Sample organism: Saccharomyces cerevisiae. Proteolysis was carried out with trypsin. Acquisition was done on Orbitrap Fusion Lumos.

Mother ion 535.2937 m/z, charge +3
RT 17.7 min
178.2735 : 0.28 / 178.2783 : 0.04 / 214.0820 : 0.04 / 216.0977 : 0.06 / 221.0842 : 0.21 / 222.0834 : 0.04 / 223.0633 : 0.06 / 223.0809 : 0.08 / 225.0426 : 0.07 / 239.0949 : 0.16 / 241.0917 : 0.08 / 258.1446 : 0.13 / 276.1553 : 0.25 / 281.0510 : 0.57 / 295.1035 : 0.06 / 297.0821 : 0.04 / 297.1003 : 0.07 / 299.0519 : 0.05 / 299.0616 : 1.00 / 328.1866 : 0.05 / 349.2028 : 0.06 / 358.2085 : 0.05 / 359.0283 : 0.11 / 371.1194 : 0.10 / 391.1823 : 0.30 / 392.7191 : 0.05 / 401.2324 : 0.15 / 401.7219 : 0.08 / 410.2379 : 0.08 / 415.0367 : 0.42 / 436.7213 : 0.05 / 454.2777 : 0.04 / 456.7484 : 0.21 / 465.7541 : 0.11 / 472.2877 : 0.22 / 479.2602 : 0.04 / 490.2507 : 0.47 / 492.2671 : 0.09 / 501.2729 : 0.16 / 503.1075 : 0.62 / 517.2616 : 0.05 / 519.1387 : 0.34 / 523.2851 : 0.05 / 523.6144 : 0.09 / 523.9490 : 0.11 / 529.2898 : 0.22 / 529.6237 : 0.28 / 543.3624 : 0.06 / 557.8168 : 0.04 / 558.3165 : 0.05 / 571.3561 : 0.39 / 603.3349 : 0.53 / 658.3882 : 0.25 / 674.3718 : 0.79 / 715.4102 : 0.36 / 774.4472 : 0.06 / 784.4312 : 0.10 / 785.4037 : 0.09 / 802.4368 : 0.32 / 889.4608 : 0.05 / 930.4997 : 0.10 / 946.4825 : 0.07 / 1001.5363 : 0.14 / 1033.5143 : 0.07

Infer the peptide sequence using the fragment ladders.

Precursor at m/z 535.2937 and 3+, hence neutral mass 1602.859 Da.

From the C-terminus, the y series, with water plus one proton (19.018) as its origin:
y2 276.1553: +257.1375 = a gap that could be E + K, or R + T
y3 391.1823: +115.0270 = D
y4 490.2507: +99.0684 = V
y5 603.3349: +113.0842 = L/I
y6 674.3718: +71.0369 = A
y8 889.4608: +215.0890 = a gap that could be N + T, or Q + S
y9 946.4825: +57.0217 = G
y10 1033.5143: +87.0318 = S
From the last y ion to the intact peptide (MH+): 570.35 = a gap of unknown composition

b series (read from the N-terminus; start 1.007, a proton):
b? 472.2877: +471.2804 = a gap of unknown composition
b? 571.3561: +99.0684 = V
b? 658.3882: +87.0321 = S
b? 715.4102: +57.0220 = G
b? 802.4368: +87.0266 = S
b? 930.4997: +128.0629 = Q
b? 1001.5363: +71.0366 = A

The steps fix (471.2804 Da)VSGSQALVD(257.1375 Da), where a mass stands for residues that they leave open. Read L as L or I.

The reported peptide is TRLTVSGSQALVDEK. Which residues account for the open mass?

TRLT weighs 471.281, for the gap of 471.2804.
EK weighs 257.138, for the gap of 257.1375.
The whole peptide comes to 1602.858 Da, against 1602.859 measured.

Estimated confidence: 99%
Ions assigned: 216.0977 [int. SQ]; 258.1446 [y2-H2O]; 276.1553 [y2]; 328.1866 [int. LVD]; 349.2028 [b7-H2O++]; 358.2085 [b7++]; 391.1823 [y3]; 392.7191 [b8-H2O++]; 401.7219 [b8++]; 436.7213 [y8-NH3++]; 454.2777 [b4-H2O]; 456.7484 [b9-H2O++]; 465.7541 [b9++]; 472.2877 [b4]; 490.2507 [y4]; 492.2671 [b10-H2O++]; 501.2729 [b10++]; 517.2616 [y10++]; 529.2898 [prec-H2O+++]; 529.6237 [prec-H2O+++ isotope]; 543.3624 [a5]; 557.8168 [b11++]; 558.3165 [b11++ isotope]; 571.3561 [b5]; 603.3349 [y5]; 658.3882 [b6]; 674.3718 [y6]; 715.4102 [b7]; 774.4472 [a8]; 784.4312 [b8-H2O]; 802.4368 [b8]; 889.4608 [y8]; 930.4997 [b9]; 946.4825 [y9]; 1001.5363 [b10]; 1033.5143 [y10]